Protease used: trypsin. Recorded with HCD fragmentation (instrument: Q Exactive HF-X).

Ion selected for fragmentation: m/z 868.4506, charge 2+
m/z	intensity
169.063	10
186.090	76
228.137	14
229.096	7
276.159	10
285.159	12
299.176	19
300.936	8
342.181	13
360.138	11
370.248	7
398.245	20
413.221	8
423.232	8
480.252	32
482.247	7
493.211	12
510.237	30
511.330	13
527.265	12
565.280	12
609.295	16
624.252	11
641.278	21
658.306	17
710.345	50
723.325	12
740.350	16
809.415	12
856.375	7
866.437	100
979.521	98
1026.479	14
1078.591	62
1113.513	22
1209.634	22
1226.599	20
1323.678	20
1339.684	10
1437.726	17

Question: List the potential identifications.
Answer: ANLNNMVIGVTEGFEK (prob. 0.99)

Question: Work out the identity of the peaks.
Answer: 866.437 (y8), 979.521 (y9), 186.090 (b2), 1078.591 (y10), 710.345 (y6), 480.252 (y4), 510.237 (b5-NH3), 1209.634 (y11), 641.278 (b6-NH3), 1323.678 (y12), 299.176 (b3), 658.306 (b6), 1437.726 (y13), 740.350 (b7-NH3), 609.295 (y5), 228.137 (int NL), 342.181 (int NLN), 527.265 (b5), 809.415 (y7), 360.138 (int NNM), 169.063 (b2-NH3), 276.159 (y2), 413.221 (b4), 423.232 (y3), 229.096 (int NN)
Apparently also in the isolation window: AAAALILSGLC(cam)AEGYTR [z=2] - 285.159 (b4), 398.245 (b5), 511.330 (b6), 856.375 (y7), 1026.479 (y9), 1113.513 (y10), 1226.599 (y11), 1339.684 (y12)